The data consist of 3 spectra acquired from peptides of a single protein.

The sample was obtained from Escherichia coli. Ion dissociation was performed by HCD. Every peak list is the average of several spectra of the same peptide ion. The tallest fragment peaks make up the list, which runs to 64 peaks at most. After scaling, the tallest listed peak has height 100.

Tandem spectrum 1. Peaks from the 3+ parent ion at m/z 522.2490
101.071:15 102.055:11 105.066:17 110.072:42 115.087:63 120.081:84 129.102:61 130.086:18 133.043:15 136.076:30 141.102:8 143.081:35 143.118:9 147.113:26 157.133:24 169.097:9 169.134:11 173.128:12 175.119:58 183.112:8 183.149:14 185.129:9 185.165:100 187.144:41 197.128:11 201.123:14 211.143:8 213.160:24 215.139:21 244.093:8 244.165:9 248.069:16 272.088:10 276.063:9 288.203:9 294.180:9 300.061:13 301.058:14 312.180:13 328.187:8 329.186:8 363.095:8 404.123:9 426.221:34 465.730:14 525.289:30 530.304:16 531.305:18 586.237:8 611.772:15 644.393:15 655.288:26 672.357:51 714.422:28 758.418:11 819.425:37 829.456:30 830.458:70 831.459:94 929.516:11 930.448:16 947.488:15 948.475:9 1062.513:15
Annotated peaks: 175.119 [y(1)]; 312.180 [y(2)]; 426.221 [y(3)]; 525.289 [y(4)]; 672.357 [y(5)]; 819.425 [y(6)]; 947.488 [y(7)]; 1062.513 [y(8)]; 611.772 [y(9)++]; 655.288 [y(10)++]; 143.081 [b(2)]; 465.730 [y(7)-NH3++]; 115.087 [a(2)]; 363.095 [int SC[Carbamidomethyl]D]; 404.123 [int C[Carbamidomethyl]DQ]; 101.071 [immonium Q]; 110.072 [immonium H]; 120.081 [immonium F]; 133.043 [immonium C(cam)]
Possible identities:
1. AALSC[Carbamidomethyl]DQFFVNHR [0.99]

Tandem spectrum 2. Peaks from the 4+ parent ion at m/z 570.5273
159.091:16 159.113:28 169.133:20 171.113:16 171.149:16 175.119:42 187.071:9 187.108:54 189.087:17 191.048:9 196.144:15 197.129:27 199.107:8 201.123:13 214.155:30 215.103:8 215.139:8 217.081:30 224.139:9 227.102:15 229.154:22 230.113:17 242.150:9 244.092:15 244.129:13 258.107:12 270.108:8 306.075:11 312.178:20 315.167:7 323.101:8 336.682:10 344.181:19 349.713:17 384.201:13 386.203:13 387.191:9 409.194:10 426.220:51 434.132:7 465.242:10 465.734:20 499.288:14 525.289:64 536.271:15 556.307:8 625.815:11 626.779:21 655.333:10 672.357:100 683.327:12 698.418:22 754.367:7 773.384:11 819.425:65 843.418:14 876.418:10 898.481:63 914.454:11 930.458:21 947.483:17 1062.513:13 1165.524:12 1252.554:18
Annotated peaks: 175.119 [y(1)]; 312.178 [y(2)]; 426.220 [y(3)]; 525.289 [y(4)]; 672.357 [y(5)]; 336.682 [y(5)++]; 819.425 [y(6)]; 947.483 [y(7)]; 1062.513 [y(8)]; 1165.524 [y(9)]; 1252.554 [y(10)]; 626.779 [y(10)++]; 683.327 [y(11)++]; 230.113 [b(3)]; 843.418 [b(9)]; 914.454 [b(10)]; 409.194 [y(3)-NH3]; 655.333 [y(5)-NH3]; 930.458 [y(7)-NH3]; 465.734 [y(7)-NH3++]; 171.113 [int AV]; 187.071 [int DA]; 189.087 [int SE-CO]; 191.048 [int SC]; 201.123 [int LS]; 217.081 [int SE]; 244.092 [int DQ]; 244.129 [int KD]; 258.107 [int DAA]; 306.075 [int SCD]; 315.167 [int KDA]; 386.203 [int KDAA]; 387.191 [int SEAV]; 434.132 [int SCDQ]
Possible identities:
1. AASEAVKDAALSCDQFFVNHR [0.99]

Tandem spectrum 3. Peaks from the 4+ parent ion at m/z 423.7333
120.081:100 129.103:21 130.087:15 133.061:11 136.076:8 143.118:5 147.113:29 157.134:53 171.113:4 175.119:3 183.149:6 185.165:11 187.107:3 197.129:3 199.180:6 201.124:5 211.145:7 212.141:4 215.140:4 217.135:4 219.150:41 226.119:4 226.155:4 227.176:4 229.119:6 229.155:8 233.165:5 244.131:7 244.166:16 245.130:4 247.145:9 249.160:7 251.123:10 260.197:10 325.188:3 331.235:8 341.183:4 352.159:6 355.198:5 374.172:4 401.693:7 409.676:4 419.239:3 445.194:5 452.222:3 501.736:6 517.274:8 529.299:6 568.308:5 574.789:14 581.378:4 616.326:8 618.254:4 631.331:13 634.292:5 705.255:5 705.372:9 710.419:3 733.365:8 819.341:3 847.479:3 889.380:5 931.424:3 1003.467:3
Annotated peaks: 147.113 [y(1)]; 260.197 [y(2)]; 331.235 [y(3)]; 581.378 [y(5)]; 710.419 [y(6)]; 847.479 [y(7)]; 517.274 [y(9)++]; 574.789 [y(10)++]; 631.331 [y(11)++]; 129.103 [y(1)-H2O]; 130.087 [y(1)-NH3]; 157.134 [a(2)]; 201.124 [int ID-CO]; 219.150 [int FV-CO]; 229.119 [int ID]; 247.145 [int FV]; 120.081 [immonium F]
Possible identities:
1. ALFVIDADHEHIAIK [0.99]

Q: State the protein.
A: Small ribosomal subunit protein uS2 (rpsB, P0A7V0).

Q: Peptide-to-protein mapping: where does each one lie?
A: AASEAVKDAALSCDQFFVNHR (75-95), AALSCDQFFVNHR (83-95), ALFVIDADHEHIAIK (160-174).

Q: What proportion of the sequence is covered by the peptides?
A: Together they cover 36 out of 241 residues (15%).